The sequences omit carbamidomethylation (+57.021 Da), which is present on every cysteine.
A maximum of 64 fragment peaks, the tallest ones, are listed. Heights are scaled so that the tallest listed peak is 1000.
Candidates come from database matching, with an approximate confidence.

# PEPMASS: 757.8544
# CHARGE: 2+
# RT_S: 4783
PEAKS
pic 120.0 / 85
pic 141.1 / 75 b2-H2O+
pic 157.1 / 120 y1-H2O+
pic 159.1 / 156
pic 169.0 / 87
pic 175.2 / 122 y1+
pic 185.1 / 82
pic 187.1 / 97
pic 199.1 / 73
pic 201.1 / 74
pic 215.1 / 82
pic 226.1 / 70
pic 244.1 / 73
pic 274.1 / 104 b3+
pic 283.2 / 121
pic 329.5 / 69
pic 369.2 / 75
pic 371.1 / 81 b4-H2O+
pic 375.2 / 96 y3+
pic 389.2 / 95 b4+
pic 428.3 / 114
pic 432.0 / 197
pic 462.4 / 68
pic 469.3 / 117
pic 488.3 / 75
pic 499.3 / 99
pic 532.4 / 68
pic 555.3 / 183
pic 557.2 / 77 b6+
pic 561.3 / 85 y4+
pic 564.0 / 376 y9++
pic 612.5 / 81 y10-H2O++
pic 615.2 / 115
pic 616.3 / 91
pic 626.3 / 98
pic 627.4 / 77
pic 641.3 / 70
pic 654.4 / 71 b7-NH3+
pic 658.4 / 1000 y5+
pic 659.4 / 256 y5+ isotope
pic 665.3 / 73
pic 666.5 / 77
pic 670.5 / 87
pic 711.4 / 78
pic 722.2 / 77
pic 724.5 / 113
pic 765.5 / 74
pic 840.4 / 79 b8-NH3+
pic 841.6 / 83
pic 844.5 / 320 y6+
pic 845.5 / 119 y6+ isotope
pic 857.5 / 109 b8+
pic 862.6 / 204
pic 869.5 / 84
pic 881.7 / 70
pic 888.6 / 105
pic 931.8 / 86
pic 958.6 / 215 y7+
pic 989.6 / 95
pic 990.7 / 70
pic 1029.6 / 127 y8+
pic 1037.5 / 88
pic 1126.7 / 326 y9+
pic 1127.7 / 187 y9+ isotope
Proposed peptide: ASDDPANWPWSLR
Match probability: 99%
Modified residues: none
Precursor mass error: -0.5 ppm
Explained intensity: 51%
Bond coverage: 9 of 12
Species: Toxoplasma gondii
Neutral mass: 1513.694 Da

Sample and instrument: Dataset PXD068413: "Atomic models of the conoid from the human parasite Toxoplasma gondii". Sample origin: Toxoplasma gondii. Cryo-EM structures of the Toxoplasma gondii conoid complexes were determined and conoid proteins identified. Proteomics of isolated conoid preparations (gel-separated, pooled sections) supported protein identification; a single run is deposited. Protein cleavage by trypsin. Acquired on Orbitrap Eclipse. Fragments were measured at unit resolution, so match them within 0.5 m/z.